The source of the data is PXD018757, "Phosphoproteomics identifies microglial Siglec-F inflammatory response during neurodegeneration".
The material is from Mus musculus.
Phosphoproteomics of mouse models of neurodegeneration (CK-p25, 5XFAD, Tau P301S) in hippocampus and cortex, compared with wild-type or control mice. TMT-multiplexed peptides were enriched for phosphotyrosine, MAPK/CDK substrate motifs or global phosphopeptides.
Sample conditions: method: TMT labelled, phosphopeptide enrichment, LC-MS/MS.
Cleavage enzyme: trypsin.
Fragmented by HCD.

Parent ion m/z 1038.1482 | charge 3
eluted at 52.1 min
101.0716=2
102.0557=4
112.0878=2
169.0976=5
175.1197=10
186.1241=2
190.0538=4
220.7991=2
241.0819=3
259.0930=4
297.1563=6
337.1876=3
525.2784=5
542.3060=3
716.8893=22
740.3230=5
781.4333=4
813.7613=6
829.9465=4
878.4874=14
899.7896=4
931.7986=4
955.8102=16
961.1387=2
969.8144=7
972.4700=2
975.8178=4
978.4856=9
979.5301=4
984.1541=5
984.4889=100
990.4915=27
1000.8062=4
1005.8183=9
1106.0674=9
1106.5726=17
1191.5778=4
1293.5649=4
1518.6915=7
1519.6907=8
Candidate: (+42.01)-M(+15.99)EEEARPAAGAGEAAT(+79.97)PARETPPAAPAQAR [high]
Mods: acetylation on the N-terminus, oxidation on M1 and phosphorylation on T16 | Elemental formula: C125H203N40O49PS | Monoisotopic mass: 3111.4081 Da | Precursor mass error: +4.7 ppm | Explained intensity: 32% | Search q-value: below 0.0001 | From protein: Potassium/sodium hyperpolarization-activated cyclic nucleotide-gated channel 3 (Hcn3, O88705) | Residues: 1-30 | Residues whose order the peaks leave open: E2-T16, P17-E20, P23-A25, P26-A29
Ion assignments: 716.89 y14++, 1106.57 y24-H3PO4++ M+1, 878.49 y9+, 175.12 y1+, 1106.07 y24-H3PO4++, 297.16 internal PAQ, 740.32 b6-CH4SO+, 525.28 y5-NH3+, 781.43 y8+, 190.05 b1+, 979.53 y10+, 102.06 E immonium, 542.31 y5+, 337.19 internal PPAA, 101.07 Q immonium, 112.09 R-NH3 immonium